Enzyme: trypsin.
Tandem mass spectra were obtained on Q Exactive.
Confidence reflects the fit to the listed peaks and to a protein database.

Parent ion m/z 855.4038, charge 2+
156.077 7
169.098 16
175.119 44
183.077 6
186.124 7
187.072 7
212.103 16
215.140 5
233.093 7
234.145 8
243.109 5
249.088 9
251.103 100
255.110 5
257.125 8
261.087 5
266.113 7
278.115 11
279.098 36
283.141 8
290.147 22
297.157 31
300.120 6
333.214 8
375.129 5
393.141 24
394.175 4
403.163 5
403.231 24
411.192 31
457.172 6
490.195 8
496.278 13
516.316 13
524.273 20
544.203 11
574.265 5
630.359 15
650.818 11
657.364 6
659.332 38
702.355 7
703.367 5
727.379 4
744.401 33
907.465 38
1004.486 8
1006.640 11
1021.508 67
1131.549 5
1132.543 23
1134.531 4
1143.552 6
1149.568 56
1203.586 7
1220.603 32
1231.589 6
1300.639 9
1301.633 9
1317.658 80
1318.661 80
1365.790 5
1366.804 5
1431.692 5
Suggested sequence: DYNPAQNYNNLLDR
Est. probability: 0.99
Close rivals: none
Mass error: +7.3 ppm; Matched intensity: 80%; Cleavages seen: 12 of 13; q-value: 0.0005; Order not fixed by the main ion series: D1-Y2
Interpreted peaks: internal PA (169.098), y1+ (175.119), internal NP (212.103), internal QN (243.109), a2+ (251.103), b2-H2O+ (261.087), internal YN (278.115), b2+ (279.098), internal NPA (283.141), y2+ (290.147), internal PAQ (297.157), b3-H2O+ (375.129), b3+ (393.141), y3+ (403.231), b4+ (490.195), y4+ (516.316), b5-NH3+ (544.203), internal PAQNY (574.265), y5+ (630.359), y11-NH3++ (650.818), y11++ (659.332), y6-NH3+ (727.379), y6+ (744.401), y7+ (907.465), y8-NH3+ (1004.486), y8+ (1021.508), y9-H2O+ (1131.549), y9-NH3+ (1132.543), y9+ (1149.568), y10-NH3+ (1203.586), y10+ (1220.603), y11-NH3+ (1300.639), y11-NH3+ isotope (1301.633), y11+ (1317.658), y11+ isotope (1318.661), y12+ (1431.692)